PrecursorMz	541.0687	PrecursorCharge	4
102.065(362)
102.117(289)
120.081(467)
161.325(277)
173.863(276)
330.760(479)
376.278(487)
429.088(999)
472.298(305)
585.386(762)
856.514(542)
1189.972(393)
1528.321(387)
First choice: [TMT6plex]-EILVGDVGVTITDPFK[TMT6plex]
P(correct): 90%
Chemical formula: C94[13C]8H167N19[15N]2O29
Monoisotopic mass: 2160.2448 Da
Bonds covered: 4 of 15
Fragment annotation: 120.08 (F immonium), 376.28 (y1), 472.30 (b2), 585.39 (b3), 856.51 (b6)

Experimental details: Origin (species): Rattus norvegicus. Experimental condition: strain: INS-1E; material: cell lysate; medium: Krebs-Ringer bicarbonate HEPES buffer; multiplexed conditions: high glucose 16.7 mM and low glucose 2.5 mM at 5, 30 and 60 min. Protease: trypsin. Data were collected on LTQ Orbitrap Elite.